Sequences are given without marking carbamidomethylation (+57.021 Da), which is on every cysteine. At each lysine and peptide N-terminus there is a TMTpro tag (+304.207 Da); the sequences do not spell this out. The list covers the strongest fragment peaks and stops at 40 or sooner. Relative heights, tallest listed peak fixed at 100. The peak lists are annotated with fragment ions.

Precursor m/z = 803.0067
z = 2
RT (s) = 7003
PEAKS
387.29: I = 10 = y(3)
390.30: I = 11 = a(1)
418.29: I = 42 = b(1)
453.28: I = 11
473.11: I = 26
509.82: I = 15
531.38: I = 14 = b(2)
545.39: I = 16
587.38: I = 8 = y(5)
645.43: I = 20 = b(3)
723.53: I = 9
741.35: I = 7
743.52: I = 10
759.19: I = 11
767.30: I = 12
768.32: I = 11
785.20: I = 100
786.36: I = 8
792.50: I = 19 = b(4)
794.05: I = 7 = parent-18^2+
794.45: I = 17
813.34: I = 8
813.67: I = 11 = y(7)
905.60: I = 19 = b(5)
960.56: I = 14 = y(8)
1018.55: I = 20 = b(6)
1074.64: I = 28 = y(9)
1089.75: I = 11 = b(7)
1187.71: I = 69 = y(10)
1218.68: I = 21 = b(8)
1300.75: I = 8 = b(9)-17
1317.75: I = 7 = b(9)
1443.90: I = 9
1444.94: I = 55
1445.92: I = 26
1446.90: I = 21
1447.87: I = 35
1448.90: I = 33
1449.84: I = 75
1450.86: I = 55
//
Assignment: LLNFIIAEVIR
How sure: confident, 99%
Formula: C70[13C]7H130N16[15N]2O18
Monoisotopic mass: 1603.9986 Da
Precursor mass error: +0.2 ppm
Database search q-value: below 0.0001
Order taken from the database: I10-R11

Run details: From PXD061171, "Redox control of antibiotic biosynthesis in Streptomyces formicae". This one is from Streptomyces formicae. Experimental condition: material: whole-cell biomass; medium: SFM agar; time: 5 days growth. Digested with trypsin. Mass spectrometer Orbitrap Eclipse, fragmentation CID. Fragment tolerance: 0.5 m/z.